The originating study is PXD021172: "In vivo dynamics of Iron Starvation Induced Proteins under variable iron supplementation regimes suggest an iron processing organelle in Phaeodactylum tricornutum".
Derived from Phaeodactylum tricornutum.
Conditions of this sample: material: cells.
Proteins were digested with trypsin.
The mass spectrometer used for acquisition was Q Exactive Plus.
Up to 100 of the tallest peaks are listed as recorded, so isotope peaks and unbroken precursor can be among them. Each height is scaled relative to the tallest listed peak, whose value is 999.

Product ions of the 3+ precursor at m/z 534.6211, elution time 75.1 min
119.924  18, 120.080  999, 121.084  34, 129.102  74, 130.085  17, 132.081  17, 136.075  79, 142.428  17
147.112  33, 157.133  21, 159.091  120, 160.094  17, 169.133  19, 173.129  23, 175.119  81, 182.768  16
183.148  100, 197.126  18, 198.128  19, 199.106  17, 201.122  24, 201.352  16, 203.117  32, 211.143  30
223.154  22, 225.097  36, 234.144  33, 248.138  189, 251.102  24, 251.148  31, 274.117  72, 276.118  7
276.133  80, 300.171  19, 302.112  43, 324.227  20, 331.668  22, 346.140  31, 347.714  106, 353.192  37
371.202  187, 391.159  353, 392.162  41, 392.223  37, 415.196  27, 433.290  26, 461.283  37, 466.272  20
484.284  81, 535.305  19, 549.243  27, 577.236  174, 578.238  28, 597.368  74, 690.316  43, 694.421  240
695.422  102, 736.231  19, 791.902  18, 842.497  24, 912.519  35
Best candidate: [Carbamidomethyl]-AFDWLAFPLLHSK
Reliability: medium, 75%
Other possibilities: none
Precursor neutral mass: 1600.841 Da
Matched peaks:
mz,ion
120.08,imm. F
121.08,imm. F isotope
129.10,y1-H2O
130.09,y1-NH3
147.11,y1
159.09,imm. W
160.09,imm. W isotope
183.15,internal PL-CO
211.14,internal PL
223.15,internal LH-CO
225.10,internal HS
234.14,y2
248.14,a2
251.15,internal LH
274.12,internal DW-CO
276.13,b2
300.17,internal WL
302.11,internal DW
324.23,internal PLL
347.71,y6++
353.19,y3-H2O
371.20,y3
391.16,b3
392.16,b3 isotope
415.20,internal DWL
461.28,internal PLLH
466.27,y4-H2O
484.28,y4
549.24,a4
577.24,b4
578.24,b4 isotope
597.37,y5
690.32,b5
694.42,y6
695.42,y6 isotope
912.52,y8